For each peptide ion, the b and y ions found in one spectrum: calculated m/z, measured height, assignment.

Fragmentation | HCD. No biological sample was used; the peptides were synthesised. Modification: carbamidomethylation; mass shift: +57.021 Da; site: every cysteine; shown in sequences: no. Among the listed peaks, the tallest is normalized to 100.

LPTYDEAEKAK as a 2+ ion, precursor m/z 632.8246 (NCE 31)
* [147.113 6] [y1]
* [211.144 10] [b2]
* [218.150 7] [y2]
* [312.192 5] [b3]
* [346.245 5] [y3]
* [475.287 2] [y4]
* [527.756 9] [y9^2]
* [546.325 4] [y5]
* [559.772 1] [b10^2]
* [576.283 100] [y10^2]
* [590.282 2] [b5]
* [675.367 6] [y6]
* [790.394 14] [y7]
* [919.404 2] [b8]
* [953.457 17] [y8]
* [1047.499 1] [b9]
* [1054.505 23] [y9]
* [1118.536 2] [b10]
* [1151.558 6] [y10]

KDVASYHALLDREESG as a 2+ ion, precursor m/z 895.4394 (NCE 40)
* [163.071 6] [y2]
* [244.129 55] [b2]
* [343.198 19] [b3]
* [414.235 11] [b4]
* [436.717 3] [b8^2]
* [501.267 7] [b5]
* [563.778 10] [y10^2]
* [577.258 100] [y5]
* [645.310 5] [y11^2]
* [664.330 7] [b6]
* [685.365 4] [b12^2]
* [692.285 22] [y6]
* [801.389 9] [b7]
* [805.369 40] [y7]
* [872.426 6] [b8]
* [918.453 57] [y8]
* [985.510 3] [b9]
* [989.490 94] [y9]
* [1126.549 60] [y10]
* [1289.612 19] [y11]
* [1376.644 16] [y12]
* [1447.681 8] [y13]

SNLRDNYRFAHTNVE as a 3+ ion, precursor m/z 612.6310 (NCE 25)
* [148.060 27] [y1]
* [247.129 38] [y2]
* [315.166 8] [b3]
* [361.172 8] [y3]
* [462.219 8] [y4]
* [487.246 4] [y8^2]
* [510.254 4] [b8^2]
* [586.294 23] [b5]
* [619.307 19] [b10^2]
* [625.799 15] [y10^2]
* [687.837 85] [b11^2]
* [738.361 31] [b12^2]
* [795.382 100] [b13^2]
* [844.916 23] [b14^2]

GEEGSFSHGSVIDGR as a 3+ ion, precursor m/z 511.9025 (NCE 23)
* [187.071 39] [b2]
* [230.629 2] [y4^2]
* [232.140 9] [y2]
* [316.114 6] [b3]
* [347.167 5] [y3]
* [420.720 3] [y8^2]
* [460.251 6] [y4]
* [464.236 5] [y9^2]
* [537.770 9] [y10^2]
* [559.320 1] [y5]
* [581.286 11] [y11^2]
* [609.797 61] [y12^2]
* [674.318 100] [y13^2]
* [703.373 4] [y7]

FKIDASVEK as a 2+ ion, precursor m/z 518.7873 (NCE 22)
* [147.113 4] [y1]
* [276.171 45] [b2]
* [375.224 1] [y3]
* [389.255 9] [b3]
* [445.253 22] [y8^2]
* [462.256 2] [y4]
* [504.282 5] [b4]
* [533.293 9] [y5]
* [648.320 23] [y6]
* [761.419 100] [b7]
* [889.499 1] [y8]
* [890.462 5] [b8]